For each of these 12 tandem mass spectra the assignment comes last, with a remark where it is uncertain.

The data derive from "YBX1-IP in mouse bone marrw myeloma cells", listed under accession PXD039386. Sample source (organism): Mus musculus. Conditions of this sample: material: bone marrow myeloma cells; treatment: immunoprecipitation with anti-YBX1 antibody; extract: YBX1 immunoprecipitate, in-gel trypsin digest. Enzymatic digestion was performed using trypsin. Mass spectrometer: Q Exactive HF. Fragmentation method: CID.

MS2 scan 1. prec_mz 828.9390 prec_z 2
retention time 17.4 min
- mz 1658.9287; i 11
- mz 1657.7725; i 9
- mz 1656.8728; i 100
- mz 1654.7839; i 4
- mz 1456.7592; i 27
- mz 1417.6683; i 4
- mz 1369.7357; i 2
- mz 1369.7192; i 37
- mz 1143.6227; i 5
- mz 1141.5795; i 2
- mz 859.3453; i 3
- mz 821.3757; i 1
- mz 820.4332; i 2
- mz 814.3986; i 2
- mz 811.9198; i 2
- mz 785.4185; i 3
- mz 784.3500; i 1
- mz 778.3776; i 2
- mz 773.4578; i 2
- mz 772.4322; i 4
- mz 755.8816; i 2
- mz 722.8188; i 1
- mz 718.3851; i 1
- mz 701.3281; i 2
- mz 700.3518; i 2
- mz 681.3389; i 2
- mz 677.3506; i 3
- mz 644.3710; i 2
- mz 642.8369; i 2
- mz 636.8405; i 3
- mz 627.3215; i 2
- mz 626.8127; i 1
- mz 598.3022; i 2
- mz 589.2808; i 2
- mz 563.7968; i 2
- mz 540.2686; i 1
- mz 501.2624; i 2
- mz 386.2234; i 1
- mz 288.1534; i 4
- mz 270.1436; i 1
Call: SISPEWK[Carbamidomethyl]QQLQQK, probability 0.70 or anything else, probability 0.30
What each peak is: b3-H2O (270.1436), b3 (288.1534), y8-NH3^2+ (563.7968), y9^2+ (636.8405), y5 (644.3710), b12^2+ (755.8816), y6 (772.4322), y12^2+ (785.4185), p-NH3^2+ (820.4332), b9 (1141.5795), y8 (1143.6227), y10 (1369.7192), y11 (1456.7592), p (1656.8728)

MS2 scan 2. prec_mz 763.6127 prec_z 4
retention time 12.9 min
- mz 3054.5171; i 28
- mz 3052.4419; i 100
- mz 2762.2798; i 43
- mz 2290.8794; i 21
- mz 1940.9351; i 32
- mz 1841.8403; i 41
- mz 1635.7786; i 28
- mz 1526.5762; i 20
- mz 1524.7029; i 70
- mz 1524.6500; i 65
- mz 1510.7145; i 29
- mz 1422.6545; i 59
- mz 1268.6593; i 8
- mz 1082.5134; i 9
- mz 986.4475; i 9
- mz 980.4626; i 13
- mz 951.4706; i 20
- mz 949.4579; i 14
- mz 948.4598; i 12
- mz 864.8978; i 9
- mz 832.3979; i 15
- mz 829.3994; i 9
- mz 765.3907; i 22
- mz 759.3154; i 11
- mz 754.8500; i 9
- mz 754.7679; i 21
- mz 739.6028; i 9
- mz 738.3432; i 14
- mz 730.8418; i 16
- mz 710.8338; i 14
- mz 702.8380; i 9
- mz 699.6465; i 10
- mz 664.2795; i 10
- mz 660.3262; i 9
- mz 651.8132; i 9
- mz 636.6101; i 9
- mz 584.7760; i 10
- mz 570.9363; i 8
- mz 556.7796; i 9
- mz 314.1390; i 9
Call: NSSYVH[Carbamidomethyl]GGVDASGKPQEAVYGQNDIHHK, probability 0.15 or NSSYVHGGVDASGK[Carbamidomethyl]PQEAVYGQNDIHHK, probability 0.10 or [Carbamidomethyl]-NSSYVHGGVDASGKPQEAVYGQNDIHHK, probability 0.05 or anything else, probability 0.70
The site of the modification is ambiguous.
What each peak is for the first candidate: y18^3+ (660.3262), y8 (948.4598), y8 M+1 (949.4579), y14 (1635.7786), b18 (1841.8403)

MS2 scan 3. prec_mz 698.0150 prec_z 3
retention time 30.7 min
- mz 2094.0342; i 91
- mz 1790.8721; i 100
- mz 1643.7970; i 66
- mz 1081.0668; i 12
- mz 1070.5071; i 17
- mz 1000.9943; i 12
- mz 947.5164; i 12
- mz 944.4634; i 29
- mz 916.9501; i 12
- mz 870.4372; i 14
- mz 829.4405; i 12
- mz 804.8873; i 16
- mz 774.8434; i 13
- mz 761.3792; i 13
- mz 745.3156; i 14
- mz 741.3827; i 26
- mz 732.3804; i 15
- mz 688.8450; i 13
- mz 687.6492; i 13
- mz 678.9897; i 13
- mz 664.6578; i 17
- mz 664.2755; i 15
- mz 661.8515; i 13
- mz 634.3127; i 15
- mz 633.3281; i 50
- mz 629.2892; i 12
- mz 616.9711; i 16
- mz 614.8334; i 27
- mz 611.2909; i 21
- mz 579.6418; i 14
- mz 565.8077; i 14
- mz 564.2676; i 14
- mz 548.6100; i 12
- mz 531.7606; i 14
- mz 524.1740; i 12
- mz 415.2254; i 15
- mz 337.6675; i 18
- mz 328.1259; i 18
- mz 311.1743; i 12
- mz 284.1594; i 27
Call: TSIFWNDVK[Carbamidomethyl]DPVSIEER, probability 0.35 or anything else, probability 0.65
What each peak is: b3-H2O (284.1594), y7^2+ (415.2254), y10^2+ (614.8334), y5 (633.3281), y6 (732.3804), y7 (829.4405), y8 (944.4634), y13 (1643.7970), y14 (1790.8721)

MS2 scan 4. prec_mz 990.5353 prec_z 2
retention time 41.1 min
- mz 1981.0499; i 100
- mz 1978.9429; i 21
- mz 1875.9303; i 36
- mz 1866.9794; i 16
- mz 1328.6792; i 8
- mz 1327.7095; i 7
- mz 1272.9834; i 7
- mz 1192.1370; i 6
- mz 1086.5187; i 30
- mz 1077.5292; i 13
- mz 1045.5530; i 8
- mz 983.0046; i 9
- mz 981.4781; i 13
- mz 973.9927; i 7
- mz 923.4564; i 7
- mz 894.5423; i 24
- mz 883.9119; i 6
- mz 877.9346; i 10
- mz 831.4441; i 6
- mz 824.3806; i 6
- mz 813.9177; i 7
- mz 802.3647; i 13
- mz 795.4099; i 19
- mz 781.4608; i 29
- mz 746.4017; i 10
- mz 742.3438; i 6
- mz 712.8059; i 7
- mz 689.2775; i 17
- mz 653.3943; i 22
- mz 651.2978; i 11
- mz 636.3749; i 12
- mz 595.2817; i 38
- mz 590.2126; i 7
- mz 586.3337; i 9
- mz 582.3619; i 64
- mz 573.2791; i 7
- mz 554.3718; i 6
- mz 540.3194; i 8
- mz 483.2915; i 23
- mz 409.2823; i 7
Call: LLQQVAQIYQSIE[Carbamidomethyl]FSR, probability 0.70 or anything else, probability 0.30
What each peak is: b4 (483.2915), b5 (582.3619), y4 (595.2817), b6-NH3 (636.3749), b6 (653.3943), b7 (781.4608), y6 (795.4099), b8 (894.5423), y7 (923.4564), y8 (1086.5187), y15 (1866.9794)

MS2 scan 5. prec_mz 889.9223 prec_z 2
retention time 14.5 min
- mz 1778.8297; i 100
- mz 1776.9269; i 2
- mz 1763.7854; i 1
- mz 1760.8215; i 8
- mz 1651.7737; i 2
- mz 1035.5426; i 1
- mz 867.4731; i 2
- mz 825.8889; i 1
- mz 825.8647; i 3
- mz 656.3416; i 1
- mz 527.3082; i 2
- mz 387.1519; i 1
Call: EEQLDEEHLESHRK, probability 0.90
Error: +3.9 ppm
Cleavages seen: 4 of 13
Taxon: Mus musculus
What each peak is: b3 (387.1519), y4 (527.3082), y5 (656.3416), y8 (1035.5426), p (1778.8297)

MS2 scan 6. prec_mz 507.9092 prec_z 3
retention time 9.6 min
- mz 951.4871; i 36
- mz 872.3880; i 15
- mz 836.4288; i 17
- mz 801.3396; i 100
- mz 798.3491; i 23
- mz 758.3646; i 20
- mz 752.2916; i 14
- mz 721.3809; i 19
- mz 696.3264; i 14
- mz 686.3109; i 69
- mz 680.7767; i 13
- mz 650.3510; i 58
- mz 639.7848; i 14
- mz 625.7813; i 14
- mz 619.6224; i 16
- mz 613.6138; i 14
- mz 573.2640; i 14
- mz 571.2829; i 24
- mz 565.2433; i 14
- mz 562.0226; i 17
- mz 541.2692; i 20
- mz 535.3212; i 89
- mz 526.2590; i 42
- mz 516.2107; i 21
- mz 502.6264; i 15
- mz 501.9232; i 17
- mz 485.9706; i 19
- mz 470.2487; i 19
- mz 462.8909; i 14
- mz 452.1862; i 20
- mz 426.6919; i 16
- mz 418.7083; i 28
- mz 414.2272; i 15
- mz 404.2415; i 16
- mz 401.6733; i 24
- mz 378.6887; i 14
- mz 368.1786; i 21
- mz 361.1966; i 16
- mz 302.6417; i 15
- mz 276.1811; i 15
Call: [Carbamidomethyl]-LRDEDDADYKPK, probability 0.45 or LRDE[Carbamidomethyl]DDADYKPK, probability 0.15 or LRD[Carbamidomethyl]EDDADYKPK, probability 0.10 or anything else, probability 0.30
The site of the modification is ambiguous.
What each peak is for the first candidate: y6^2+ (361.1966), y7^2+ (418.7083), y4 (535.3212), b4 (571.2829), b10^2+ (639.7848), y5 (650.3510), b5 (686.3109), y6 (721.3809), b6 (801.3396), y7 (836.4288), b7 (872.3880)

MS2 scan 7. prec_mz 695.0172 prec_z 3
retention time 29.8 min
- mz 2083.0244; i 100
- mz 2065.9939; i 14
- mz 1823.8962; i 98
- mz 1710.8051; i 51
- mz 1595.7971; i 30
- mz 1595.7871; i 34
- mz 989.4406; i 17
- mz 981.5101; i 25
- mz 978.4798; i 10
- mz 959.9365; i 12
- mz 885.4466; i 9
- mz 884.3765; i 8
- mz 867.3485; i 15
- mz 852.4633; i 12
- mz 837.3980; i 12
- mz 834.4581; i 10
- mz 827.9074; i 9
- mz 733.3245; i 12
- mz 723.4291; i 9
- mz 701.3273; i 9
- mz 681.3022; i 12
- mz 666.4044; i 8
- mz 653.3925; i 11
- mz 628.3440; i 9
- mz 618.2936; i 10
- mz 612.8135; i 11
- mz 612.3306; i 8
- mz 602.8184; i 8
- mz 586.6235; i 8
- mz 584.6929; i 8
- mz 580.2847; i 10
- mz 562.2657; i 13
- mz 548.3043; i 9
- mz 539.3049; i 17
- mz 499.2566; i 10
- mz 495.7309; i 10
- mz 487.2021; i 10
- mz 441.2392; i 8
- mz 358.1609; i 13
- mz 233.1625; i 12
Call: KC[Carbamidomethyl]ESEVQQLEEALVH[Carbamidomethyl]AR, probability 0.35 or anything else, probability 0.65
What each peak is: b6-H2O^2+ (358.1609), b4-H2O (487.2021), y4 (539.3049), y10-H2O^2+ (602.8184), y6 (723.4291), b6 (733.3245), y7-H2O (834.4581), y7 (852.4633), y8 (981.5101), b8 (989.4406), p (2083.0244)

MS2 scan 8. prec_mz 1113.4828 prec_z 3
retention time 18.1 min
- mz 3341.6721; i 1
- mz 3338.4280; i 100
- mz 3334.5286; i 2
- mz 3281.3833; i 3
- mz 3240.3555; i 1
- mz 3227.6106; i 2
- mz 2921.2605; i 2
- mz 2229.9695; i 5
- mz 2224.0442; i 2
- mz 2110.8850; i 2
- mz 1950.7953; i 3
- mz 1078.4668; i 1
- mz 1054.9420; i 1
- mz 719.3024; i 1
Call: VC[Carbamidomethyl]SAPC[Carbamidomethyl]SGNVVVGTPNAC[Carbamidomethyl]APC[Carbamidomethyl]AGAGAC[Carbamidomethyl]SGGC[Carbamidomethyl]K[Carbamidomethyl]K, probability 0.30 or anything else, probability 0.70
What each peak is: y14^2+ (719.3024), y21^2+ (1054.9420), y19 (1950.7953), b22 (2229.9695), y29 (2921.2605), p (3338.4280)

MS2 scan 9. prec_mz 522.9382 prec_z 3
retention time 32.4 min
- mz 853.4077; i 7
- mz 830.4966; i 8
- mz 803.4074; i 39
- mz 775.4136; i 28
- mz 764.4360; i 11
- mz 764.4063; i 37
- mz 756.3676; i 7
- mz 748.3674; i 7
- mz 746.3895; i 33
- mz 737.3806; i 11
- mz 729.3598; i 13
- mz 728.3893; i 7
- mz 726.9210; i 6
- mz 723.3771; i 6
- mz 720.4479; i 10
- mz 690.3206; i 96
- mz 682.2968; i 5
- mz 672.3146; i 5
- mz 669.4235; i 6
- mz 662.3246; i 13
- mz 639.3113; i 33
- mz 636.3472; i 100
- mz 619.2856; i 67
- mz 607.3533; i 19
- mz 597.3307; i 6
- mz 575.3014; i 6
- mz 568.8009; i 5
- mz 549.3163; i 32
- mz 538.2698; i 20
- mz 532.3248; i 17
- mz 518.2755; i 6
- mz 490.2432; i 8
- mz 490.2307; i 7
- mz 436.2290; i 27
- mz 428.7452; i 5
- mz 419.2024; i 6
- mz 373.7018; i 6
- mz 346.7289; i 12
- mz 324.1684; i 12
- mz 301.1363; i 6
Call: [Carbamidomethyl]-RFEEALQSIFNR, probability 0.55 or RFE[Carbamidomethyl]EALQSIFNR, probability 0.15 or anything else, probability 0.30
The site of the modification is ambiguous.
What each peak is for the first candidate: y6-H2O^2+ (373.7018), y3-NH3 (419.2024), y3 (436.2290), b3 (490.2432), y4 (549.3163), b4 (619.2856), y5 (636.3472), a5 (662.3246), b5-H2O (672.3146), b5 (690.3206), y6-H2O (746.3895), y6 (764.4063), a6 (775.4136), b6 (803.4074)

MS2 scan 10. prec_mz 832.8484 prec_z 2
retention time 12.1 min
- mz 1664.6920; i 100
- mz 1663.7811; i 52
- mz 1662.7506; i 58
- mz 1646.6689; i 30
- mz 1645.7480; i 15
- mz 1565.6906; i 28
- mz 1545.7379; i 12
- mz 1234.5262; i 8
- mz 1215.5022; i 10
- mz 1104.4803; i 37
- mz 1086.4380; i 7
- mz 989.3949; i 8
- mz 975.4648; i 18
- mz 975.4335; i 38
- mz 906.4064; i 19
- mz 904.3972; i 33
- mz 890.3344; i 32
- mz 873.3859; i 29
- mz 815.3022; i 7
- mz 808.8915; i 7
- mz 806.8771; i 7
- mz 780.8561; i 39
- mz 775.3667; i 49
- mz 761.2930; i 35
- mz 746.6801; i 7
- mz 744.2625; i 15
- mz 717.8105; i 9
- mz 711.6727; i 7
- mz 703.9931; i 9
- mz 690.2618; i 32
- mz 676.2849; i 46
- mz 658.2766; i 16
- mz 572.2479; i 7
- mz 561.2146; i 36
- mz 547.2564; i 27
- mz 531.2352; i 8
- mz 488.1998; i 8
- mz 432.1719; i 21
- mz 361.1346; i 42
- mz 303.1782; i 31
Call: [Carbamidomethyl]-SSEAEEAEVEEDQR, probability 0.70 or anything else, probability 0.30
What each peak is: y2 (303.1782), b3 (361.1346), b4 (432.1719), b5 (561.2146), y5-H2O (658.2766), y5 (676.2849), b6 (690.2618), b7 (761.2930), y6 (775.3667), b8 (890.3344), y7 (904.3972), y8 (975.4335), b9 (989.3949), y9 (1104.4803), y10-H2O (1215.5022), p (1664.6920)

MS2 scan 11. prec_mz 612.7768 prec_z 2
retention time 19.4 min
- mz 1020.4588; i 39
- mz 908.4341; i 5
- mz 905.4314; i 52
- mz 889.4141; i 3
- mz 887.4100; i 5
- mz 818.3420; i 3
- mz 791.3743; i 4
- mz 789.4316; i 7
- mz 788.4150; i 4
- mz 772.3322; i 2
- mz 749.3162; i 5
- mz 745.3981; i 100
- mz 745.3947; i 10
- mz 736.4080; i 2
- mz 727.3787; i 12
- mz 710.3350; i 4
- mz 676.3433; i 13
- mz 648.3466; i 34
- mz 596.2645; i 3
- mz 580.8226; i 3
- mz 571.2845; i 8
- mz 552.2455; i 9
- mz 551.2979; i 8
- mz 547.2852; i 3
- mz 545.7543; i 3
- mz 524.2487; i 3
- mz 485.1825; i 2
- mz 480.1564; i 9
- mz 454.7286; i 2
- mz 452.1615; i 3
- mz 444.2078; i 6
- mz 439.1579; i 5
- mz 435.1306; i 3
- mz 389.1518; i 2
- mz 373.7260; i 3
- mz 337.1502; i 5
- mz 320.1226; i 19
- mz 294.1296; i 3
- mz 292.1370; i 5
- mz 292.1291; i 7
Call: [Carbamidomethyl]-FDC[Carbamidomethyl]PPNYVR, probability 0.75 or anything else, probability 0.25
What each peak is: a2 (292.1291), b2 (320.1226), a3 (452.1615), b3 (480.1564), y4 (551.2979), internal PPNYV (571.2845), y5 (648.3466), y6 (745.3981), y7 (905.4314), y8 (1020.4588)

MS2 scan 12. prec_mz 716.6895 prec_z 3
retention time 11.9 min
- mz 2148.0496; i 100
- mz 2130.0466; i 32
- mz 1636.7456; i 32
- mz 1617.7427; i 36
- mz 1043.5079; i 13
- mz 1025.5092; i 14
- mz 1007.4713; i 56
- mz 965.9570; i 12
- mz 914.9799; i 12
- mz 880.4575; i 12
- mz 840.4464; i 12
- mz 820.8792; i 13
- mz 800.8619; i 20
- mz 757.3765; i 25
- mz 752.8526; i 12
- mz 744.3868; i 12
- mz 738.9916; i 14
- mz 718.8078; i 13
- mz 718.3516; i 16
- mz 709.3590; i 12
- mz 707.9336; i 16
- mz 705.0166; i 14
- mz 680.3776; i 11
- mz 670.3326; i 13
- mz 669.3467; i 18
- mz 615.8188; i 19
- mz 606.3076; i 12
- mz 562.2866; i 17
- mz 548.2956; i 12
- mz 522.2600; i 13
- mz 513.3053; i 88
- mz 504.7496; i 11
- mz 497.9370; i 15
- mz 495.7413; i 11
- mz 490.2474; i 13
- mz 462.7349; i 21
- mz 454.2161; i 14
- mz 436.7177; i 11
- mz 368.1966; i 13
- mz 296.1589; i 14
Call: [Carbamidomethyl]-ETGKPKGDATVSYEDPPTAK, probability 0.10 or ETGK[Carbamidomethyl]PKGDATVSYEDPPTAK, probability 0.10 or ETGKPK[Carbamidomethyl]GDATVSYEDPPTAK, probability 0.10 or anything else, probability 0.70
The site of the modification is ambiguous.
What each peak is for the first candidate: internal PPT (296.1589), y5 (513.3053), b11-H2O^2+ (562.2866), b12-NH3^2+ (606.3076), b6-H2O (680.3776), y7 (757.3765), b18^2+ (965.9570), y9 (1007.4713), b10-NH3 (1025.5092), b15-H2O (1617.7427), p (2148.0496)